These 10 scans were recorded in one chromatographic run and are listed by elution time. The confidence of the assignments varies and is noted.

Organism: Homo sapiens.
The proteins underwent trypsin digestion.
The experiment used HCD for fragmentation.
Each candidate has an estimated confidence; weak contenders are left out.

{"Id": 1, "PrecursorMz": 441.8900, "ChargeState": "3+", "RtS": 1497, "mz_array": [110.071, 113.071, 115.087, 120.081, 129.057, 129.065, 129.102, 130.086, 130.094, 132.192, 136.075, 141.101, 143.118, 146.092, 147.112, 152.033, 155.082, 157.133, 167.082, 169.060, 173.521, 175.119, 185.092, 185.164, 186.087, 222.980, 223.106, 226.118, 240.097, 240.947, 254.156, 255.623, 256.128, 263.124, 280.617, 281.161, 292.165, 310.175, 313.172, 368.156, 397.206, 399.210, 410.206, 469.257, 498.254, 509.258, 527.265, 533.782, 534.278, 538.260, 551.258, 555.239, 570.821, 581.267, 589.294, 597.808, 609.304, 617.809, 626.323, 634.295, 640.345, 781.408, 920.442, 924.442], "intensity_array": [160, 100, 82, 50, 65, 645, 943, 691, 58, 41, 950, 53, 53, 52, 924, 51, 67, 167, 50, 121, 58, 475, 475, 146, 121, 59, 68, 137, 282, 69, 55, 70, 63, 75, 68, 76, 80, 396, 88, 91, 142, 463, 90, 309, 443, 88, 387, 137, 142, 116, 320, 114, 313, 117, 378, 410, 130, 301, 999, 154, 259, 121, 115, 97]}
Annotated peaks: 147.11 [y1] | 310.18 [y2] | 397.21 [y3] | 498.25 [y4] | 781.41 [y7] | 469.26 [y8²⁺] | 533.78 [y9²⁺] | 597.81 [y10²⁺] | 626.32 [y11²⁺] | 129.07 [b2] | 129.10 [y1-H2O] | 130.09 [y1-NH3] | 292.17 [y2-H2O] | 589.29 [y10-NH3²⁺] | 617.81 [y11-NH3²⁺] | 240.10 [b3-NH3] | 368.16 [b4-H2O] | 263.12 [b5-NH3²⁺] | 167.08 [internal PS-H2O] | 185.09 [internal PS] | 186.09 [internal GQ] | 136.08 [Y immonium]
Putative peptide: AGQERPSVTSYK picked at isotope +1
Confidence: 0.90
Mods: none

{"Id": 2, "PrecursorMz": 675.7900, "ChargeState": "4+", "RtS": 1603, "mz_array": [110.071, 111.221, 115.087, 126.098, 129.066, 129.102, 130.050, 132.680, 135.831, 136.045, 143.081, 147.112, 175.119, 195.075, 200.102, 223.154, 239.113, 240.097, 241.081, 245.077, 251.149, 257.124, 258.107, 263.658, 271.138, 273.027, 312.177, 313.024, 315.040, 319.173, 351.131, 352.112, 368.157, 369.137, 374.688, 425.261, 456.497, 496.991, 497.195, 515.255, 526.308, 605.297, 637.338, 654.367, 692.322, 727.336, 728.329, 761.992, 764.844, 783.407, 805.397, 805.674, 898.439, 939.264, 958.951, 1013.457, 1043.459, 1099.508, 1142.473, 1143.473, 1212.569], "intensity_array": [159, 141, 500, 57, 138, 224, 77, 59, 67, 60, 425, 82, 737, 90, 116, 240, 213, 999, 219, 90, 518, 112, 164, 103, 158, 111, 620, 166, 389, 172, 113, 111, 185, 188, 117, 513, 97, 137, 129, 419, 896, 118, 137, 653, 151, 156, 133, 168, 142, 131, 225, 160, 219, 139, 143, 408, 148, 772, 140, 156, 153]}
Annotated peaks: 175.12 [y1] | 312.18 [y2] | 425.26 [y3] | 526.31 [y4] | 263.66 [y4²⁺] | 654.37 [y5] | 783.41 [y6] | 898.44 [y7] | 1013.46 [y8] | 764.84 [y12²⁺] | 143.08 [b2] | 271.14 [b3] | 637.34 [y5-NH3] | 319.17 [y5-NH3²⁺] | 1142.47 [y18-H2O²⁺] | 115.09 [a2] | 200.10 [internal AQ] | 223.15 [internal LH-CO] | 240.10 [internal QE-H2O] | 245.08 [internal ED] | 251.15 [internal LH] | 257.12 [internal QQ] | 258.11 [internal QE] | 110.07 [H immonium]
Putative peptide: AAQQQEEQ[Deamidated]EEKEEEDDEQTLHR
Confidence: 0.30
Lower-ranked matches: AAQQQ[Deamidated]EEQEEKEEEDDEQTLHR (0.30); AAQQ[Deamidated]QEEQEEKEEEDDEQTLHR (0.20); AAQQQEEQEEKEEEDDEQTLHR picked at isotope +1 (0.10)

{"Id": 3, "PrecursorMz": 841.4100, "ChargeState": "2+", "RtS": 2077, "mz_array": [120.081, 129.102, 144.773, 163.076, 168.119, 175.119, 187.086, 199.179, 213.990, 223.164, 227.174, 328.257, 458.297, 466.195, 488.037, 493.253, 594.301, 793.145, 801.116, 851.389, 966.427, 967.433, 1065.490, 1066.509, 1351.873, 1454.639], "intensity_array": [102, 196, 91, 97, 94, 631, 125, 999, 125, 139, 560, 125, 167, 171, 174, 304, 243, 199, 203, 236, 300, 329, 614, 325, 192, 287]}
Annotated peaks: 175.12 [y1] | 493.25 [y4] | 594.30 [y5] | 851.39 [y7] | 966.43 [y8] | 1065.49 [y9] | 1454.64 [y13] | 227.17 [b2] | 199.18 [a2] | 120.08 [F immonium] | 967.43 [y8 13C]
Putative peptide: LISSSQVDQETGFNR picked at isotope +1
Confidence: 0.90
Mods: none

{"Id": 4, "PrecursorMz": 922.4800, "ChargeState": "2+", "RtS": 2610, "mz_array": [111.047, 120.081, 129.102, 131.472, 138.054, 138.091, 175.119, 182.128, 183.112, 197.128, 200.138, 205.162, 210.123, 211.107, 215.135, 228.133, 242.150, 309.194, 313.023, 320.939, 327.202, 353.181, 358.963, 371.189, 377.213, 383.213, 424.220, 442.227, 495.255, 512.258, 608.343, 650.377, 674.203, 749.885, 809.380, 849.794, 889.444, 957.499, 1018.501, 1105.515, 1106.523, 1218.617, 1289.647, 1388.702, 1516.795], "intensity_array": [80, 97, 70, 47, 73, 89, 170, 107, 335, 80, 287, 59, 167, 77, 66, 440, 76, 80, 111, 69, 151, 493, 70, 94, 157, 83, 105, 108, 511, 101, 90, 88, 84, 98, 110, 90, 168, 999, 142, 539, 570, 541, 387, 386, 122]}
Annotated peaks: 175.12 [y1] | 383.21 [y3] | 512.26 [y4] | 889.44 [y7] | 1018.50 [y8] | 1105.52 [y9] | 1388.70 [y12] | 1516.80 [y13] | 228.13 [b2] | 327.20 [b3] | 1218.62 [b11] | 749.89 [y13-H2O²⁺] | 210.12 [b2-H2O] | 211.11 [b2-NH3] | 309.19 [b3-H2O] | 495.26 [b5-NH3] | 608.34 [b6-NH3] | 200.14 [a2] | 1106.52 [y9 13C]
Putative peptide: QVVQGLLSETYLEAHR picked at isotope +1
Confidence: 0.65
Lower-ranked matches: QVVQ[Deamidated]GLLSETYLEAHR (0.25)
The extra dalton could be deamidation or an isotope peak.

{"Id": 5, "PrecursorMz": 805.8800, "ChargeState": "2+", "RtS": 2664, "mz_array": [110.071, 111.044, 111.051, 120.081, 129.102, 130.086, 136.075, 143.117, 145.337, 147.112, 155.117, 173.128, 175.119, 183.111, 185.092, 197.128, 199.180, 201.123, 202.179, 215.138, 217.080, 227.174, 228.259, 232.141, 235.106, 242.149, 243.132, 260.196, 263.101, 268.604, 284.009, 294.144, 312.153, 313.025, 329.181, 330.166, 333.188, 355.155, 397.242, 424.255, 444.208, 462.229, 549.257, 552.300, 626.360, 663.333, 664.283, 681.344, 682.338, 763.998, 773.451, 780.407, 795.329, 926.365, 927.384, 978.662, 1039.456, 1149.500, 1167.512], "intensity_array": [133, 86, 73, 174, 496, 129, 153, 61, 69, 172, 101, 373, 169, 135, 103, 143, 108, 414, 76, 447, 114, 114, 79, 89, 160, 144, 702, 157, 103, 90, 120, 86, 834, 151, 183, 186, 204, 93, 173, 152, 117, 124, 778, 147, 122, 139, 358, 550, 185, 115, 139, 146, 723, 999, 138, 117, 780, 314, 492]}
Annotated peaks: 175.12 [y1] | 232.14 [y2] | 333.19 [y3] | 462.23 [y4] | 549.26 [y5] | 664.28 [y6] | 795.33 [y7] | 926.37 [y8] | 1039.46 [y9] | 1167.51 [y10] | 243.13 [b2] | 330.17 [b3] | 1149.50 [y10-H2O] | 312.15 [b3-H2O] | 215.14 [a2] | 173.13 [internal SI-CO] | 183.11 [internal SI-H2O] | 201.12 [internal SI] | 217.08 [internal ES] | 242.15 [internal IQ] | 329.18 [internal SIQ]
Putative peptide: IESIQLMMDSETGR picked at isotope +1
Confidence: 0.90
Mods: none

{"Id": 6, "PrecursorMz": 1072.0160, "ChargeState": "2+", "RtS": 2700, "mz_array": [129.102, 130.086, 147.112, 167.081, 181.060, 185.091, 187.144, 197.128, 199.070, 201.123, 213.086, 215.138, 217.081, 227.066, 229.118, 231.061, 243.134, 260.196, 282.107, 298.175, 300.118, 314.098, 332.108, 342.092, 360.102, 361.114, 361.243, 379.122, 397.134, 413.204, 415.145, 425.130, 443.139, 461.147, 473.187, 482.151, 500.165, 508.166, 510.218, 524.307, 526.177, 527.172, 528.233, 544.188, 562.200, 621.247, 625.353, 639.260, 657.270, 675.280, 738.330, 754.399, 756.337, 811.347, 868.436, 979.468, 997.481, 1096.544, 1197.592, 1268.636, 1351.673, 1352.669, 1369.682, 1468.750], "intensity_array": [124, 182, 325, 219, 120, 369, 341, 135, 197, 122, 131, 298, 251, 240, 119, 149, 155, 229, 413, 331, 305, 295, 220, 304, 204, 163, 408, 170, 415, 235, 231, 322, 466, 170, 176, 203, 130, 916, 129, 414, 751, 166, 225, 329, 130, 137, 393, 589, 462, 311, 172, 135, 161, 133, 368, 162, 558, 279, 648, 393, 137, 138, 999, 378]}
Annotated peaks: 147.11 [y1] | 260.20 [y2] | 361.24 [y3] | 524.31 [y4] | 625.35 [y5] | 754.40 [y6] | 868.44 [y7] | 997.48 [y8] | 1096.54 [y9] | 1197.59 [y10] | 1268.64 [y11] | 1369.68 [y12] | 1468.75 [y13] | 360.10 [b3] | 461.15 [b4] | 562.20 [b5] | 675.28 [b6] | 129.10 [y1-H2O] | 130.09 [y1-NH3] | 979.47 [y8-H2O] | 1351.67 [y12-H2O] | 1352.67 [y12-NH3] | 227.07 [b2-H2O] | 342.09 [b3-H2O] | 443.14 [b4-H2O] | 544.19 [b5-H2O] | 657.27 [b6-H2O] | 756.34 [b7-H2O] | 217.08 [a2] | 332.11 [a3] | 187.14 [internal TL-CO] | 197.13 [internal TL-H2O] | 201.12 [internal VT] | 215.14 [internal TL] | 229.12 [internal VE] | 231.06 [internal DD]
Putative peptide: EDDTTLVTATVENETYTLK
Confidence: 0.99
Mods: none

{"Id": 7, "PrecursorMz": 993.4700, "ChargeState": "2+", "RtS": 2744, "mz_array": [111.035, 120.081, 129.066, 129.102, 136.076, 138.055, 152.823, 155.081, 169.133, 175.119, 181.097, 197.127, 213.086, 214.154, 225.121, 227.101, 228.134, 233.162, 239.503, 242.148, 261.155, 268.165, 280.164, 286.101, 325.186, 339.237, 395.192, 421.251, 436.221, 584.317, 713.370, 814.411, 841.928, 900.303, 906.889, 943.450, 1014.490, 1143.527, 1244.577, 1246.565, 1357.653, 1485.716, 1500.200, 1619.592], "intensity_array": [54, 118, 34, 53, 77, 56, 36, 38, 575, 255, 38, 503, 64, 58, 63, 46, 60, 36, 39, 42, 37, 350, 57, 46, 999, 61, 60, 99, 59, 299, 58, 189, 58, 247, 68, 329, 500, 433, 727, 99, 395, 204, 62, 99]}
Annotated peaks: 175.12 [y1] | 421.25 [y3] | 584.32 [y4] | 713.37 [y5] | 814.41 [y6] | 943.45 [y7] | 1014.49 [y8] | 1143.53 [y9] | 1244.58 [y10] | 1357.65 [y11] | 1485.72 [y12] | 286.10 [b3-H2O] | 169.13 [internal PV-CO] | 197.13 [internal PV] | 214.15 [internal QL-CO] | 227.10 [internal EP] | 228.13 [internal VQ] | 242.15 [internal QL] | 325.19 [internal PVQ] | 120.08 [F immonium] | 136.08 [Y immonium]
Putative peptide: SSEPVQLTEAETEYFVR picked at isotope +1
Confidence: 0.85
Mods: none

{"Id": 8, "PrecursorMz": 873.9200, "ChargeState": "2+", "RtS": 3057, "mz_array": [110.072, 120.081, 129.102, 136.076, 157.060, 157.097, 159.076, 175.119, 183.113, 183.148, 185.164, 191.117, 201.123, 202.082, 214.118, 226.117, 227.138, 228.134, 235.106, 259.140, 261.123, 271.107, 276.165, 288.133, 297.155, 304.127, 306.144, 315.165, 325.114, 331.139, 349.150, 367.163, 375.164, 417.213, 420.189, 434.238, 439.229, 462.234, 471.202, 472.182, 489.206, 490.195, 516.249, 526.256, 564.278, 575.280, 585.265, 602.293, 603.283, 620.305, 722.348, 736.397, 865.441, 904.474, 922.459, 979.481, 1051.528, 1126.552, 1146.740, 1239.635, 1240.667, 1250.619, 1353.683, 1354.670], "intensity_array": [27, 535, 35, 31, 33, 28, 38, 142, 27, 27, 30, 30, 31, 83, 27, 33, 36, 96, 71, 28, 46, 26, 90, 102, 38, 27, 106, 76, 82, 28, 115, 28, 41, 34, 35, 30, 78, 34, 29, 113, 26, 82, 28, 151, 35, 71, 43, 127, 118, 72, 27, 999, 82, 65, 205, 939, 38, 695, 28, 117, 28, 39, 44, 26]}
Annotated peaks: 175.12 [y1] | 276.17 [y2] | 439.23 [y3] | 526.26 [y4] | 736.40 [y6] | 865.44 [y7] | 922.46 [y8] | 979.48 [y9] | 1126.55 [y10] | 1239.64 [y11] | 1353.68 [y12] | 159.08 [b2] | 306.14 [b3] | 620.31 [b6] | 259.14 [y2-NH3] | 288.13 [b3-H2O] | 375.16 [b4-H2O] | 489.21 [b5-H2O] | 490.20 [b5-NH3] | 602.29 [b6-H2O] | 183.11 [internal LS-H2O] | 201.12 [internal LS] | 202.08 [internal SN] | 228.13 [internal NL] | 235.11 [internal FS] | 297.16 [internal SNL-H2O] | 315.17 [internal SNL] | 331.14 [internal FSN-H2O] | 349.15 [internal FSN] | 420.19 [internal AFSN] | 462.23 [internal FSNL] | 120.08 [F immonium] | 136.08 [Y immonium]
Putative peptide: SAFSNLFGGEPLSYTR picked at isotope +1
Confidence: 0.90
Mods: none

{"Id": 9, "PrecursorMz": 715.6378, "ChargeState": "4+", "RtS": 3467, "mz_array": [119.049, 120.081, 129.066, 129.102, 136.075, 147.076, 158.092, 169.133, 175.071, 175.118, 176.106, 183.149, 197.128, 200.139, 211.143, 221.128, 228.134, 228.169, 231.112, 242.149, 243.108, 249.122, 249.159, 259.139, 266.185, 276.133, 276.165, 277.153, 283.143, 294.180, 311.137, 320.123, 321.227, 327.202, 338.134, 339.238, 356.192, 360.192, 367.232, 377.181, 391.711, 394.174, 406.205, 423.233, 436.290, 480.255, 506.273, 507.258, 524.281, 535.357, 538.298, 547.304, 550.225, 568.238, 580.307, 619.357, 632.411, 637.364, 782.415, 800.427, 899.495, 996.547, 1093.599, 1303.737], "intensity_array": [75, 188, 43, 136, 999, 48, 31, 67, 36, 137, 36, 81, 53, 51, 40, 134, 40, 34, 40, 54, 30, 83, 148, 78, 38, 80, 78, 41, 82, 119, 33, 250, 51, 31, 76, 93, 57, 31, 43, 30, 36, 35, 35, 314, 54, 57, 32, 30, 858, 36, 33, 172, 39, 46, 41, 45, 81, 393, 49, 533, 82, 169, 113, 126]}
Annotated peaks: 175.12 [y1] | 276.17 [y2] | 423.23 [y3] | 524.28 [y4] | 637.36 [y5] | 800.43 [y6] | 899.50 [y7] | 996.55 [y8] | 1093.60 [y9] | 547.30 [y9²⁺] | 1303.74 [y11] | 175.07 [b2] | 338.13 [b3] | 158.09 [y1-NH3] | 259.14 [y2-NH3] | 406.21 [y3-NH3] | 506.27 [y4-H2O] | 507.26 [y4-NH3] | 619.36 [y5-H2O] | 782.42 [y6-H2O] | 391.71 [y6-H2O²⁺] | 538.30 [y9-H2O²⁺] | 320.12 [b3-H2O] | 568.24 [b5-H2O] | 147.08 [a2] | 169.13 [internal PV-CO] | 183.15 [internal PL-CO] | 197.13 [internal PV] | 200.14 [internal NI-CO] | 211.14 [internal PL] | 221.13 [internal FT-CO] | 228.13 [internal NI] | 228.17 [internal VK] | 231.11 [internal FT-H2O] | 242.15 [internal QL] | 243.11 [internal QN] | 249.12 [internal FT] | 249.16 [internal YL-CO] | 276.13 [internal FQ] | 277.15 [internal YL] | 283.14 [internal YF-CO] | 294.18 [internal PPV] | 311.14 [internal YF] | 327.20 [internal NIV] | 339.24 [internal KPL] | 356.19 [internal LQN] | 360.19 [internal PVY] | 377.18 [internal TFQ] | 436.29 [internal KPLP] | 120.08 [F immonium] | 136.08 [Y immonium]
Putative peptide: SSYFTFQLQNIVKPLPPVYLTFTR
Confidence: 0.99
Mods: none

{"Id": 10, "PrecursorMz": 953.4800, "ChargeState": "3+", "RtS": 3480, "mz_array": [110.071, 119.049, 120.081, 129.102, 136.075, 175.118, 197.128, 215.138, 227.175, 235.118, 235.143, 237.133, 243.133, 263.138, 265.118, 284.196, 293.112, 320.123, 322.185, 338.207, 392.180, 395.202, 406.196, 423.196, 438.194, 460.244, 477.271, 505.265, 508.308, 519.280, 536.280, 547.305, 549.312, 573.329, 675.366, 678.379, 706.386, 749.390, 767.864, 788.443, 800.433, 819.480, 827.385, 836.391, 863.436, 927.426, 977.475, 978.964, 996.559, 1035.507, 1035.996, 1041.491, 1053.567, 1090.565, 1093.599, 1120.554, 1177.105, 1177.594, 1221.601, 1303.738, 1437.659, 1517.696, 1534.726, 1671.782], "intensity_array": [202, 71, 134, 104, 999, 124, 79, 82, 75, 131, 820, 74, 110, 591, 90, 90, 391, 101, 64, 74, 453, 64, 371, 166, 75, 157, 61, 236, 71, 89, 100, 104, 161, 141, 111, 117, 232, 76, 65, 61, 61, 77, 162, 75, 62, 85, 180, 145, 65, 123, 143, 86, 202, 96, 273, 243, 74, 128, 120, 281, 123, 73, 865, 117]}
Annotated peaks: 175.12 [y1] | 322.19 [y2] | 549.31 [y4] | 749.39 [y6] | 863.44 [y7] | 977.48 [y8] | 1090.57 [y9] | 1221.60 [y10] | 1437.66 [y12] | 1534.73 [y13] | 767.86 [y13²⁺] | 1671.78 [y14] | 836.39 [y14²⁺] | 978.96 [y17²⁺] | 1035.51 [y18²⁺] | 1120.55 [y20²⁺] | 1177.11 [y21²⁺] | 263.14 [b2] | 392.18 [b3] | 505.27 [b4] | 675.37 [b6] | 788.44 [b7] | 1517.70 [y13-NH3] | 827.39 [y14-H2O²⁺] | 235.14 [a2] | 477.27 [a4] | 215.14 [internal EL-CO] | 227.18 [internal LL] | 235.12 [internal HP] | 237.13 [internal VH] | 243.13 [internal EL] | 265.12 [internal YE-CO] | 284.20 [internal LLG] | 293.11 [internal YE] | 406.20 [internal YEL] | 423.20 [internal GEVH] | 519.28 [internal YELL] | 110.07 [H immonium] | 120.08 [F immonium] | 136.08 [Y immonium]
Putative peptide: VYELLGLLGEVHPSEMINNAENLFR picked at isotope +1
Confidence: 0.90
Mods: none